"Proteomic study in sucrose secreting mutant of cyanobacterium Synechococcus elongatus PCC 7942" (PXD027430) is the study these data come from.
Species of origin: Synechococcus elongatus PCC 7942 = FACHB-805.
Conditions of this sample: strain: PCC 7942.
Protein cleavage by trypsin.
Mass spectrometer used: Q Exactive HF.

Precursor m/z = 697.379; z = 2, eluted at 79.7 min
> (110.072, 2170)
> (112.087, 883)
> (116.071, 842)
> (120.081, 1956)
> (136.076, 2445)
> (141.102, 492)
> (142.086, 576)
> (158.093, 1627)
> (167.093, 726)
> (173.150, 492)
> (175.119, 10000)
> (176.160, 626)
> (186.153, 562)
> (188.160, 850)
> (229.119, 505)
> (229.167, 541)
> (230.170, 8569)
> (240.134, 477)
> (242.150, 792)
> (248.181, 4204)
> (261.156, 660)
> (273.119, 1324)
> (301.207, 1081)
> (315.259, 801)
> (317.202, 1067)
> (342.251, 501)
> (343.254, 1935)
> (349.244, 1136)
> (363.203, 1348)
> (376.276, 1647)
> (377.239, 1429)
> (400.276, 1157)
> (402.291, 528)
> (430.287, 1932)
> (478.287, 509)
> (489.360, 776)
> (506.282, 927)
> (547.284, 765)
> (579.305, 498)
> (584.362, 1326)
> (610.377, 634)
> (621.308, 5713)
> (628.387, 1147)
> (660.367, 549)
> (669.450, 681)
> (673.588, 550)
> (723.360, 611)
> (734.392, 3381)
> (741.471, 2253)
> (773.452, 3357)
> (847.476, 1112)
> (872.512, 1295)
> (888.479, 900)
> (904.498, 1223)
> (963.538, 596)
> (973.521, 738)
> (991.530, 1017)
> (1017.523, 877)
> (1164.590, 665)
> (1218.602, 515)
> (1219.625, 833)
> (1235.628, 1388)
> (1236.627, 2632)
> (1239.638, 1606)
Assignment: (+229.16)-FEDLLGSIDR, 0.99
PTMs: a TMT 6/10/11-plex tag on the N-terminus; Formula: C59[13C]4H101N14[15N]O20; Monoisotopic mass: 1392.7452 Da; Share of listed intensity explained: 52%; Bond coverage: 8 of 9; Observed mass: 1392.743 Da; Order not shown by the fragments: I8-D9
Identified fragments:
- 175.12: y1+
- 547.28: y5+
- 660.37: y6+
- 773.45: y7+
- 888.48: y8+
- 1017.52: y9+
- 377.24: b1+
- 506.28: b2+
- 621.31: b3+
- 734.39: b4+
- 847.48: b5+
- 904.50: b6+
- 991.53: b7+
- 158.09: y1-NH3+
- 273.12: y2-NH3+
- 973.52: b7-H2O+
- 349.24: a1+
- 478.29: a2+
- 963.54: a7+
- 229.12: internal DL
- 112.09: imm R-NH3
- 120.08: imm F
- 230.17: tag ion